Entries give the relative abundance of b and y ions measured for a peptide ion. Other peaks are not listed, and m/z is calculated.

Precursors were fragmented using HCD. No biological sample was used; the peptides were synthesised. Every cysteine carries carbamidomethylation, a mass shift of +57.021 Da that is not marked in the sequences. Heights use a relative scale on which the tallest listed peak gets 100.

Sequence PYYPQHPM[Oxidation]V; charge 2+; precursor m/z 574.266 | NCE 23
261.1234;76 = b_2
265.1216;2 = y_2
362.1744;32 = y_3
424.1867;43 = b_3
444.2076;7 = y_7²⁺
499.2333;7 = y_4
515.7262;7 = b_8²⁺
525.7393;2 = y_8²⁺
627.2919;2 = y_5
649.2980;3 = b_5
724.3447;100 = y_6
786.3569;23 = b_6
887.4080;89 = y_7
1050.4713;26 = y_8

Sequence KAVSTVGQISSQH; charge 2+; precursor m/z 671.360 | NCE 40
156.0768;100 = y_1
200.1394;12 = b_2
284.1353;7 = y_2
299.2078;17 = b_3
371.1674;16 = y_3
386.2398;4 = b_4
458.1994;28 = y_4
487.2875;5 = b_5
571.2834;9 = y_5
586.3559;6 = b_6
643.3774;2 = b_7
756.3635;13 = y_7
771.4359;6 = b_8
855.4319;4 = y_8
884.5200;2 = b_9
956.4796;3 = y_9
1043.5116;5 = y_10
1142.5801;2 = y_11

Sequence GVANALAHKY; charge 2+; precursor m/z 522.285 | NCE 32
157.0972;74 = b_2
228.1343;26 = b_3
310.1761;41 = y_2
444.2403;32 = y_8²⁺
447.2350;49 = y_3
518.2722;54 = y_4
631.3562;46 = y_5
702.3933;61 = y_6
816.4363;49 = y_7
887.4734;100 = y_8

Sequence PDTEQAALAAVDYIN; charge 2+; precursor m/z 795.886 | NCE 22
133.0608;9 = y_1
246.1448;32 = y_2
409.2082;11 = y_3
443.1772;10 = b_4
524.2351;17 = y_4
571.2358;22 = b_5
623.3035;20 = y_5
642.2729;32 = b_6
694.3406;27 = y_6
713.3101;60 = b_7
765.3777;33 = y_7
826.3941;100 = b_8
878.4618;13 = y_8
897.4312;99 = b_9
968.4683;83 = b_10
1067.5367;56 = b_11
1182.5637;95 = b_12
1345.6271;51 = b_13

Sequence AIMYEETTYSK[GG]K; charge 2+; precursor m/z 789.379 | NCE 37
147.1128;8 = y_1
185.1284;100 = b_2
316.1689;26 = b_3
389.2507;63 = y_2
476.2827;89 = y_3
639.3461;46 = y_4
740.3937;47 = y_5
841.4414;39 = y_6
970.4840;46 = y_7
1099.5266;58 = y_8
1262.5900;32 = y_9
1393.6304;21 = y_10

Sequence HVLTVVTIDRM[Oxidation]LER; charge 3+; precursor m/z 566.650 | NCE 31
175.1190;9 = y_1
237.1346;48 = b_2
350.2187;4 = b_3
360.6947;8 = y_5²⁺
550.3348;2 = b_5
574.8082;3 = y_9²⁺
624.3425;4 = y_10²⁺
674.8663;17 = y_11²⁺
720.3821;1 = y_5
731.4083;100 = y_12²⁺
780.9425;31 = y_13²⁺

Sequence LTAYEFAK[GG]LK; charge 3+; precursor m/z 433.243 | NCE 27
147.1128;17 = y_1
215.1390;30 = b_2
251.6710;2 = y_3²⁺
260.1969;40 = y_2
286.1761;6 = b_3
287.1896;5 = y_4²⁺
360.7238;8 = y_5²⁺
449.2395;13 = b_4
502.3347;92 = y_3
506.7767;16 = y_7²⁺
542.2953;4 = y_8²⁺
573.3719;100 = y_4
578.2820;20 = b_5
592.8192;7 = y_9²⁺
720.4403;70 = y_5
725.3505;4 = b_6
849.4828;46 = y_6
1012.5462;17 = y_7

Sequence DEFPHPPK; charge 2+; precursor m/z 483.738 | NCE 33
147.1128;16 = y_1
239.6423;4 = y_4²⁺
244.1656;15 = y_2
245.0768;36 = b_2
288.1686;4 = y_5²⁺
341.2183;100 = y_3
361.7029;6 = y_6²⁺
392.1452;2 = b_3
478.2773;11 = y_4
489.1980;2 = b_4
575.3300;20 = y_5
626.2569;4 = b_5
722.3984;11 = y_6

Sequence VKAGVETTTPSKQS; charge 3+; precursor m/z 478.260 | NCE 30
106.0499;7 = y_1
228.1707;10 = b_2
234.1084;6 = y_2
273.6477;49 = y_5²⁺
292.6738;3 = b_6²⁺
299.2078;3 = b_3
324.1716;6 = y_6²⁺
343.1976;2 = b_7²⁺
356.2292;4 = b_4
362.2034;12 = y_3
449.2354;11 = y_4
455.2976;4 = b_5
546.2882;100 = y_5
584.3402;7 = b_6
647.3359;17 = y_6
685.3879;7 = b_7
748.3835;3 = y_7
786.4356;7 = b_8
849.4312;2 = y_8
887.4833;4 = b_9

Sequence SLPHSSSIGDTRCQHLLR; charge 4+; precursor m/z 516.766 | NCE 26
175.1190;2 = y_1
201.1234;14 = b_2
288.2030;2 = y_2
361.8662;34 = y_8³⁺
401.2871;4 = y_3
419.2157;4 = y_10³⁺
435.2350;2 = b_4
456.9103;1 = y_11³⁺
485.9210;3 = y_12³⁺
514.9317;3 = y_13³⁺
538.3460;1 = y_4
542.2957;18 = y_8²⁺
543.9424;9 = y_14³⁺
555.2584;2 = b_15³⁺
589.6287;15 = y_15³⁺
592.9531;10 = b_16³⁺
599.8091;5 = y_9²⁺
609.2991;2 = b_6
619.8098;1 = b_12²⁺
621.9796;100 = y_16³⁺
628.3198;36 = y_10²⁺
684.8619;5 = y_11²⁺
696.3311;6 = b_7
728.3779;2 = y_12²⁺
771.8939;4 = y_13²⁺
815.4099;19 = y_14²⁺
981.4636;4 = b_10

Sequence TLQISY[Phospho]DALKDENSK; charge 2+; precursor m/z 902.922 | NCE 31
147.1128;12 = y_1
215.1390;38 = b_2
234.1448;9 = y_2
343.1976;100 = b_3
348.1878;10 = y_3
477.2303;14 = y_4
592.2573;43 = y_5
675.2847;9 = y_11²⁺
720.3522;48 = y_6
731.8267;46 = y_12²⁺
795.8560;33 = y_13²⁺
833.4363;13 = y_7
852.3980;28 = y_14²⁺
904.4734;31 = y_8
972.4074;12 = b_8
1019.5004;28 = y_9
1085.4915;10 = b_9
1262.5300;25 = y_10
1349.5620;94 = y_11
1462.6461;65 = y_12